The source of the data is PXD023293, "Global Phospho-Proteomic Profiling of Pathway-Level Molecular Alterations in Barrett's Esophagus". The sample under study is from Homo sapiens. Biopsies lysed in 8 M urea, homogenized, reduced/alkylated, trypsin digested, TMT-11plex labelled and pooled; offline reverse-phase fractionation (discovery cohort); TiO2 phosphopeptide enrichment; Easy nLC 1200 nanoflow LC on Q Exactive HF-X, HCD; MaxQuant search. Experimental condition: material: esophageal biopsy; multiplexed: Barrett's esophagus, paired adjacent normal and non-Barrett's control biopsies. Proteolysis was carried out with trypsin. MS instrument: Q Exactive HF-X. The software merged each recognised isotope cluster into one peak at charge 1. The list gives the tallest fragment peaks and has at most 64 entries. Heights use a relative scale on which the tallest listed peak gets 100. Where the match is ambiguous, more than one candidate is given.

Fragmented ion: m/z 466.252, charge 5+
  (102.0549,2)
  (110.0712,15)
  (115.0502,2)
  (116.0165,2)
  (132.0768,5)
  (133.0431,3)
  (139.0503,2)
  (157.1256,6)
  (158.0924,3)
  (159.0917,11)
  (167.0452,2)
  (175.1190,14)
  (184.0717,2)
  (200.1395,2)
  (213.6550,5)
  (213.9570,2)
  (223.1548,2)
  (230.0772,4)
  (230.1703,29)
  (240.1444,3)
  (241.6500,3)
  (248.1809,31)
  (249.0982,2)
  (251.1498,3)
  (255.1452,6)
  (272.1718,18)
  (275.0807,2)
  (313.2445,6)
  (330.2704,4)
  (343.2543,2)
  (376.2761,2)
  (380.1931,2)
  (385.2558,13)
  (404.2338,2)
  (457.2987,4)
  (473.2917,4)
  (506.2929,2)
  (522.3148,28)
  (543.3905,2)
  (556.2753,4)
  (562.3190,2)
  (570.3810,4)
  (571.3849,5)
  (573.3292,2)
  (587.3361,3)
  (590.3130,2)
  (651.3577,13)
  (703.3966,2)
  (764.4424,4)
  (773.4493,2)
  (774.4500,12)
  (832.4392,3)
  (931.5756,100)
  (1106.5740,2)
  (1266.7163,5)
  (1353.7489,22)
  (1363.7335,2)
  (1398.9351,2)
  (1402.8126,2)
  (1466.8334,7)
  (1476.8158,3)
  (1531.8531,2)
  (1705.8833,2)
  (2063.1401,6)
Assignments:
m/z 230.17: intact tag
m/z 522.31: y_4
m/z 272.17: y_2
m/z 110.07: imm H
m/z 175.12: y_1
m/z 385.26: y_3
m/z 651.36: y_5
m/z 159.09: imm W
m/z 255.15: y_2-NH3
m/z 764.44: y_6
m/z 587.34: int. K(+229.16)DN
m/z 133.04: imm C(cam)
m/z 158.09: y_1-NH3
m/z 1106.57: y_9-H2O
m/z 102.05: imm E
m/z 380.19: int. LEH
Assignment: (+229.16)-NC(+57.02)K(+229.16)DNLSSWLEHLPR - 90%
PTMs: a TMT 6/10/11-plex tag on the N-terminus, carbamidomethylation on C2 and a TMT 6/10/11-plex tag on K3 | Explained intensity: 36% | Backbone bonds with an ion: 6 of 14 | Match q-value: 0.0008 | Protein: Envoplakin (EVPL, Q92817) | Taxon: Homo sapiens | Observed mass: 2326.224 Da | Stretches of unproven order: N1-W9